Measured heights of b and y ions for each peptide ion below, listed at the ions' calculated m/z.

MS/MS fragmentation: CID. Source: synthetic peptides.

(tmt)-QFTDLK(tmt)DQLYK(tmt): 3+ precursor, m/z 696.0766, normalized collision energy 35
- 653.874, 100 (b7^2)
- 683.429, 75 (y7^2)
- 721.372, 45 (b4)
- 780.482, 32 (y4)
- 865.000, 20 (y10^2)
- 774.445, 17 (b9^2)
- 717.903, 16 (b8^2)
- 539.339, 13 (y2)
- 855.977, 11 (b10^2)
- 596.361, 10 (b6^2)
- 791.466, 9 (y9^2)
- 376.276, 8 (y1)
- 652.423, 8 (y3)
- 358.229, 7 (b1)
- 895.509, 6 (y5)
- 505.297, 5 (b2)
- 740.942, 5 (y8^2)
- 626.887, 4 (y6^2)
- 606.345, 3 (b3)
- 834.456, 2 (b5)
- 1306.741, 2 (b7)

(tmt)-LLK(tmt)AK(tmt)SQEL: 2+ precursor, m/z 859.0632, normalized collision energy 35
- 793.516, 100 (b8^2)
- 728.995, 41 (b7^2)
- 621.449, 29 (b5^2)
- 813.596, 25 (b3)
- 904.530, 25 (y6)
- 687.940, 16 (y8^2)
- 1261.788, 16 (y7)
- 664.965, 15 (b6^2)
- 1374.872, 15 (y8)
- 833.493, 13 (y5)
- 343.254, 9 (b1)
- 884.633, 8 (b4)
- 456.338, 7 (b2)
- 631.398, 7 (y7^2)
- 1241.891, 2 (b5)
- 442.820, 1 (b4^2)
- 1328.923, 1 (b6)

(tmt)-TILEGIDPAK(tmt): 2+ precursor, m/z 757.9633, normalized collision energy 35
- 544.366, 100 (y3)
- 971.561, 85 (b7)
- 686.429, 19 (b4)
- 376.276, 15 (y1)
- 829.498, 14 (y6)
- 856.534, 11 (b6)
- 557.386, 10 (b3)
- 444.302, 9 (b2)
- 659.393, 8 (y4)
- 331.218, 6 (b1)
- 743.450, 6 (b5)
- 1071.625, 6 (y8)
- 958.541, 5 (y7)
- 1184.709, 3 (y9)
- 447.313, 2 (y2)
- 1139.651, 2 (b9)
- 772.477, 1 (y5)

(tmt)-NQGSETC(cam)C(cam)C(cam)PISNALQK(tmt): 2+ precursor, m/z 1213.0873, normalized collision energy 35
- 1099.667, 100 (y8)
- 889.530, 90 (y6)
- 1326.507, 58 (b9)
- 1536.644, 51 (b11)
- 745.368, 42 (b5)
- 1680.807, 34 (y12)
- 802.498, 33 (y5)
- 1259.698, 31 (y9)
- 504.334, 28 (y2)
- 617.418, 28 (y3)
- 688.456, 28 (y4)
- 846.415, 28 (b6)
- 1579.759, 28 (y11)
- 1419.729, 24 (y10)
- 1166.477, 23 (b8)
- 1921.840, 22 (b15)
- 1737.719, 21 (b13)
- 1006.446, 19 (b7)
- 1809.849, 19 (y13)
- 376.276, 18 (y1)
- 1623.676, 16 (b12)
- 1808.756, 16 (b14)
- 472.272, 15 (b2)
- 1953.903, 15 (y15)
- 616.325, 14 (b4)
- 529.293, 11 (b3)
- 1002.615, 7 (y7)
- 1423.560, 7 (b10)
- 1896.881, 5 (y14)
- 344.213, 2 (b1)
- 977.455, 2 (y15^2)
- 1041.484, 2 (y16^2)

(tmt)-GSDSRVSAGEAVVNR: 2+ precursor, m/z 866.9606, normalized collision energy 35
- 622.839, 100 (y12^2)
- 489.251, 38 (b3)
- 558.336, 26 (y5)
- 1244.671, 22 (y12)
- 779.905, 18 (b14^2)
- 1175.585, 18 (b10)
- 722.883, 13 (b13^2)
- 673.349, 12 (b12^2)
- 1001.537, 11 (y10)
- 1558.802, 11 (b14)
- 623.815, 10 (b11^2)
- 902.469, 10 (y9)
- 687.378, 8 (y6)
- 831.452, 7 (b6)
- 815.437, 6 (y8)
- 680.352, 4 (y13^2)
- 732.384, 4 (b5)
- 744.400, 4 (y7)
- 1046.543, 4 (b9)
- 588.296, 3 (b10^2)
- 723.868, 3 (y14^2)
- 1246.623, 3 (b11)
- 1345.691, 3 (b12)
- 1444.759, 3 (b13)
- 287.192, 2 (b1)
- 374.224, 2 (b2)
- 487.299, 2 (y4)
- 576.283, 2 (b4)
- 579.323, 2 (y11^2)
- 918.484, 2 (b7)
- 1157.639, 2 (y11)
- 289.162, 1 (y2)
- 388.230, 1 (y3)
- 523.775, 1 (b9^2)

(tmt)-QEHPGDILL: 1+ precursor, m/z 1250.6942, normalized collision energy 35
- 893.473, 100 (y8)
- 624.330, 53 (b3)
- 1119.600, 53 (b8)
- 1006.516, 42 (b7)
- 487.271, 15 (b2)
- 764.430, 10 (y7)
- 627.371, 6 (y6)
- 778.405, 4 (b5)
- 721.383, 3 (b4)
- 358.229, 2 (b1)

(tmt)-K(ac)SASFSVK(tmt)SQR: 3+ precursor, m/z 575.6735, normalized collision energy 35
- 775.951, 100 (b10^2)
- 668.405, 64 (b8^2)
- 663.372, 58 (y10^2)
- 400.276, 19 (b1)
- 645.377, 18 (b4)
- 558.345, 16 (b3)
- 711.922, 14 (b9^2)
- 467.288, 11 (y6^2)
- 175.119, 10 (y1)
- 619.856, 9 (y9^2)
- 487.308, 8 (b2)
- 879.477, 8 (b6)
- 374.237, 7 (y4^2)
- 747.467, 7 (y4)
- 792.445, 7 (b5)
- 584.338, 6 (y8^2)
- 540.822, 5 (y7^2)
- 390.210, 4 (y3)
- 440.242, 4 (b6^2)
- 978.546, 4 (b7)
- 1325.737, 4 (y10)
- 303.178, 3 (y2)
- 323.192, 3 (b4^2)
- 489.777, 3 (b7^2)
- 933.568, 3 (y6)
- 396.726, 2 (b5^2)
- 423.772, 2 (y5^2)
- 846.536, 2 (y5)
- 1080.636, 2 (y7)